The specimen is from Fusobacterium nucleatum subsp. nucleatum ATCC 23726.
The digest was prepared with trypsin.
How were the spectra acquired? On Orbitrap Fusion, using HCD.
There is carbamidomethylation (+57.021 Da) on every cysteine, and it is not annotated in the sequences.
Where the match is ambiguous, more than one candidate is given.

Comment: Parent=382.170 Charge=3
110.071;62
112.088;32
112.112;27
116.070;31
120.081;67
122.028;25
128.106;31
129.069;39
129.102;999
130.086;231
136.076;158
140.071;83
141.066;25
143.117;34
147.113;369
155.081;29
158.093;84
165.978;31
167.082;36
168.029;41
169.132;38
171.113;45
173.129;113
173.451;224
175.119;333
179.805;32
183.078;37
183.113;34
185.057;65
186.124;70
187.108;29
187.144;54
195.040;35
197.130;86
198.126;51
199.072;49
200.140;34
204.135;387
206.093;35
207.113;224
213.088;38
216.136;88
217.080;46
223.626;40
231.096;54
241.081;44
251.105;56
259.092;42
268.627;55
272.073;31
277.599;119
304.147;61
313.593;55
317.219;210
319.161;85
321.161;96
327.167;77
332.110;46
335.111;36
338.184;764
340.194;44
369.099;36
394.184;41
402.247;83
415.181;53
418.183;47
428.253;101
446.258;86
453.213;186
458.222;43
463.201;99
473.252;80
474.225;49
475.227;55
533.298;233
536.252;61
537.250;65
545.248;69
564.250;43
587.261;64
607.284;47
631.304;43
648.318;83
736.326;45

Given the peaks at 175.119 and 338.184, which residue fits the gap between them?
Between the peaks lies a gap of 163.065, matching tyrosine (Y), for which the residue mass is 163.063.

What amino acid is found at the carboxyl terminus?
Arginine, written R.

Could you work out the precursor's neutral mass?
Computed: 1143.488 Da. Method: (m/z − 1.00728) × 3.

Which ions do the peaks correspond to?
175.119 y1+; 338.184 y2+; 453.213 y3+; 216.136 b2+; 474.225 b4+; 545.248 b5+; 158.093 y1-NH3+; 321.161 y2-NH3+; 536.252 y4-CH4SO+; 607.284 y5-CH4SO+; 736.326 y6-CH4SO+; 198.126 b2-H2O+; 327.167 b3-H2O+; 112.088 immonium R-NH3; 136.076 immonium Y

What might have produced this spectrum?
- SKEEAM[Oxidation]DYR - near certain

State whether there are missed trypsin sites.
Missed sites: 1, after K2.

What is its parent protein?
Aspartyl/glutamyl-tRNA(Asn/Gln) amidotransferase subunit B (gatB, Q8R680), residues 264 to 272.